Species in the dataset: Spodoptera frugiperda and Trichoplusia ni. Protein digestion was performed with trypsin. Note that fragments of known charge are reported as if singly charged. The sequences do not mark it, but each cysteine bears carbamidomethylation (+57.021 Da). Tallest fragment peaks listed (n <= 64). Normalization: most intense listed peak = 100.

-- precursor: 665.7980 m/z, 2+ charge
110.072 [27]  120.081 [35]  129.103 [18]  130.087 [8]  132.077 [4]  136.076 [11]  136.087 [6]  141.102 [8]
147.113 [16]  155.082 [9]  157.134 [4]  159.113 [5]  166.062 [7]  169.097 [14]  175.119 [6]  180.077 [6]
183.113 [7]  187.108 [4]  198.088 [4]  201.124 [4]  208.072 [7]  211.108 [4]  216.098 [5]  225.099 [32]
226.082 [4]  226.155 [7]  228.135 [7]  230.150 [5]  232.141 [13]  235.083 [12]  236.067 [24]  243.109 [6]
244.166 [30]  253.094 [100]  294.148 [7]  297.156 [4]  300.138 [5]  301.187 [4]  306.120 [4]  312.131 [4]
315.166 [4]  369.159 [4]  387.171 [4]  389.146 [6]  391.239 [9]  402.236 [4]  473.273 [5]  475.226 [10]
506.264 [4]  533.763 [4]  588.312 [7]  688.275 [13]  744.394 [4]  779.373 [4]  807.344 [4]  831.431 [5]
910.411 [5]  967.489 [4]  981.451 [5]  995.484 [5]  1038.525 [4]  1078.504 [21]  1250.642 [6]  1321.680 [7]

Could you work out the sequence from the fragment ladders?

The precursor at m/z 665.7980 with charge 2+ has a neutral mass of 1329.581 Da.

From a start of water plus a proton (19.018), the y ions read from the C-terminal end:
y1 147.113: +128.095 = K
y2 244.166: +97.053 = P
y3 391.239: +147.073 = F
y4 506.264: +115.025 = D
y6 779.373: +273.109 = a gap, perhaps C(+57.02) + L/I, or S + W
y7 910.411: +131.038 = M
y8 981.451: +71.040 = A
y9 1078.504: +97.053 = P
Last y ion to whole peptide (MH+): 252.08 = a gap, perhaps D + H

These singly charged ions give only part of the sequence: <252.08>PAM<273.109>DFPK.

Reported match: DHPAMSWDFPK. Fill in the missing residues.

DH weighs 252.086, for the gap of 252.08.
SW weighs 273.111, for the gap of 273.109.
Peptide mass: 1329.581 Da (calculated).

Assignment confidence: very high
Explained peaks: 110.072 = imm H; 120.081 = imm F; 129.103 = y1-H2O; 130.087 = y1-NH3; 141.102 = internal PA-CO; 147.113 = y1; 169.097 = internal PA; 225.099 = a2; 226.155 = y2-H2O; 235.083 = b2-H2O; 244.166 = y2; 253.094 = b2; 300.138 = internal PAM; 387.171 = internal PAMS; 389.146 = internal SWD; 391.239 = y3; 506.264 = y4; 688.275 = internal PAMSWD; 779.373 = y6; 910.411 = y7; 981.451 = y8; 1078.504 = y9